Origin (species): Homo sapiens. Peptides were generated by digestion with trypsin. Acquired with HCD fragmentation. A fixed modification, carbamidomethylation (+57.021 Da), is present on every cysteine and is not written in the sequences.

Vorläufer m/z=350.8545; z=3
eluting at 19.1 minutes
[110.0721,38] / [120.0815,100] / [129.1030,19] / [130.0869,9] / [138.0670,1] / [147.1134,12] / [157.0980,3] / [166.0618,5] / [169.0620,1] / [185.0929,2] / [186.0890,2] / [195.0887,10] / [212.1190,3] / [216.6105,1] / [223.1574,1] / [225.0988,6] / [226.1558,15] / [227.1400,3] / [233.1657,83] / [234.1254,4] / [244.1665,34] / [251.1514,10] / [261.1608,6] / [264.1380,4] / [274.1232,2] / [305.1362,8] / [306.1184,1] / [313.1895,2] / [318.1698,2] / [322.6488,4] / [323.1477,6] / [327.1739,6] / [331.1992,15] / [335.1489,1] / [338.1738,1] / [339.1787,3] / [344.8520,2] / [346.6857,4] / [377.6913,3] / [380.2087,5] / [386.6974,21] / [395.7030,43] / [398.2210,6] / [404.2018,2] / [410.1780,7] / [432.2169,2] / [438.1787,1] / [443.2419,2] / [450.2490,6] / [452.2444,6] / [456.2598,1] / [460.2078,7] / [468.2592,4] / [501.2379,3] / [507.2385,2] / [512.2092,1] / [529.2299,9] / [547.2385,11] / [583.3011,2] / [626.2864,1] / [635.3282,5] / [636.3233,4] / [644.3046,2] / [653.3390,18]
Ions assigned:
ion	m/z
imm H	110.0721
imm F	120.0815
y(1)-18	129.1030
y(1)-17	130.0869
y(1)	147.1134
y(3)-18^2+	157.0980
int(SP)	185.0929
int(GQ)	186.0890
int(HG)	195.0887
int(IH-28)	223.1574
int(HS)	225.0988
y(2)-18	226.1558
y(2)-17	227.1400
a(2)	233.1657
y(2)	244.1665
int(IH)	251.1514
b(2)	261.1608
y(7)^3+	264.1380
y(3)-18	313.1895
y(6)-18^2+	318.1698
int(HGQ)	323.1477
y(6)^2+	327.1739
y(3)	331.1992
prec-18^3+	344.8520
b(3)-18	380.2087
y(7)-18^2+	386.6974
y(7)^2+	395.7030
b(3)	398.2210
b(7)^2+	404.2018
int(GQHS)	410.1780
y(8)-18^2+	443.2419
y(4)-18	450.2490
y(8)^2+	452.2444
int(HGQH)	460.2078
y(4)	468.2592
b(5)	583.3011
y(6)-18	635.3282
y(6)	653.3390
Candidate: FIHGQHSPK 99%
Elemental formula: C48H71N15O12; Error: +1.0 ppm; Explained intensity: 87%; From protein: Mediator of RNA polymerase II transcription subunit 23 (MED23, Q9ULK4); Taxon: Homo sapiens; Order not shown by the fragments: G4-Q5